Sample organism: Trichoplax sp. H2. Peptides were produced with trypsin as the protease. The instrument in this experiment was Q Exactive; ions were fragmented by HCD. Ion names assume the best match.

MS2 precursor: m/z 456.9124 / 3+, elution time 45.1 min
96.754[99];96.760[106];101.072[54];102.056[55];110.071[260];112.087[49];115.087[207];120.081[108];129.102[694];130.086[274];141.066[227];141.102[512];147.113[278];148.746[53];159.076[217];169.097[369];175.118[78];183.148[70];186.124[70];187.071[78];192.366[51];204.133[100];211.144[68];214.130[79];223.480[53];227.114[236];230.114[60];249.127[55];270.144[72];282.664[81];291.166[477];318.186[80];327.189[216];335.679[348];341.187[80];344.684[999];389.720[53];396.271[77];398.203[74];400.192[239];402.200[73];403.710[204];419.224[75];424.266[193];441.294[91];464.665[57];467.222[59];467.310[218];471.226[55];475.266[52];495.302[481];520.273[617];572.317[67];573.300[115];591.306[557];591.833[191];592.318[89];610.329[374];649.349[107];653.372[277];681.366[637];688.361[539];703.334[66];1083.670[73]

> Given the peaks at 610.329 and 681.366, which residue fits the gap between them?
Between the peaks lies a gap of 71.037, matching alanine (A), for which the residue mass is 71.037.

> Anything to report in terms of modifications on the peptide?
No, there is none to report.

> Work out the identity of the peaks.
y1 = 147.113 | y2 = 204.133 | y3 = 291.166 | y4 = 419.224 | y5 = 520.273 | y6 = 591.306 | y7 = 688.361 | y7²⁺ = 344.684 | y12²⁺ = 591.833 | y13²⁺ = 649.349 | b2 = 187.071 | b4 = 400.192 | b5²⁺ = 249.127 | b6 = 610.329 | b7 = 681.366 | b7²⁺ = 341.187 | y1-H2O = 129.102 | y1-NH3 = 130.086 | y2-H2O = 186.124 | y4-NH3 = 402.200 | y6-H2O = 573.300 | y7-H2O²⁺ = 335.679 | b6-H2O = 592.318 | a2 = 159.076 | a7 = 653.372 | internal AP-CO = 141.102 | internal AP = 169.097 | internal PL-CO = 183.148 | internal PL = 211.144 | internal GR = 214.130 | internal TQ = 230.114 | internal PAT = 270.144 | internal PATQ = 398.203 | internal GRPL = 424.266 | imm. Q = 101.072 | imm. R-NH3 = 112.087

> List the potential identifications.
{"ADGRPLAPATQSGK": "99%"}

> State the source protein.
Perlecan-like perl 1 protein (perl 1, A0A0F6QN00, Trichoplax adhaerens), residues 4365 to 4378.